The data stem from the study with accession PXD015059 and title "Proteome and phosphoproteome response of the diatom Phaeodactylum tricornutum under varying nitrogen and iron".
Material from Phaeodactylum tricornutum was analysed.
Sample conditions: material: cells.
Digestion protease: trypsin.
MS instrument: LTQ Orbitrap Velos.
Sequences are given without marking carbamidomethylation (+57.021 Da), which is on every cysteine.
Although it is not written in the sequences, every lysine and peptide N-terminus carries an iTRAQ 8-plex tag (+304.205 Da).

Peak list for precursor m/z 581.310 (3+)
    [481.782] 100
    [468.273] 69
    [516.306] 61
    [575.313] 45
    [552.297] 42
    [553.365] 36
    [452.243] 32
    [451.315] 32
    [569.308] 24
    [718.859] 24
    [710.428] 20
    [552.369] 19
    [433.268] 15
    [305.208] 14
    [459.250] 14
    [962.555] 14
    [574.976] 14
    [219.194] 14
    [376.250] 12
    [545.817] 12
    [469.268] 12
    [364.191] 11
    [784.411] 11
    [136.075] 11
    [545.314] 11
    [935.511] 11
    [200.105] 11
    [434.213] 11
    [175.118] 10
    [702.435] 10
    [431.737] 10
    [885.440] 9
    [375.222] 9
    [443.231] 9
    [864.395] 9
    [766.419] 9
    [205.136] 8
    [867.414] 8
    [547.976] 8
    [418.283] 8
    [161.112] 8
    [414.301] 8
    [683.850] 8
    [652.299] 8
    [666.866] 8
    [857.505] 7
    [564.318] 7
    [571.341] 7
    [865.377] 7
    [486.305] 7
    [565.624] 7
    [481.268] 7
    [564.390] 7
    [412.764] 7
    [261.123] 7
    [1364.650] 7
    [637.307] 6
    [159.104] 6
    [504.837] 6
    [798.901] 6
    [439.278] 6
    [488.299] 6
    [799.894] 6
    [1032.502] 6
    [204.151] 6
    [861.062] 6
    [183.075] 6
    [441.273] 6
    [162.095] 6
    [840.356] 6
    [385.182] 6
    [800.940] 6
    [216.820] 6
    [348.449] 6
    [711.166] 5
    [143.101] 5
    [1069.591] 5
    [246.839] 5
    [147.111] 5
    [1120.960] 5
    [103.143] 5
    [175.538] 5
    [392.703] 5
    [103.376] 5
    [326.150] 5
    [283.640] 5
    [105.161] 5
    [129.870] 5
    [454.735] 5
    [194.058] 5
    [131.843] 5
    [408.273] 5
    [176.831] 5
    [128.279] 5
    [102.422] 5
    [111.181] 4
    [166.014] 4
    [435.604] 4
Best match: AGFM(+15.99)GTFGTTK
Match probability: 0.90
Modifications: oxidation on M4; Elemental formula: C64[13C]14H124N18[15N]2O22S; Calculated mass: 1740.9330 Da; Explained intensity: 16%; Bonds covered: 7 of 10; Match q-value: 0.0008; Measured neutral mass: 1740.908 Da
Peak assignments: 376.250 = b1, 433.268 = b2, 451.315 = y1, 552.369 = y2, 575.313 = precursor-H2O^3, 683.850 = y10^2, 710.428 = y4, 784.411 = b5, 857.505 = y5, 885.440 = b6, 1032.502 = b7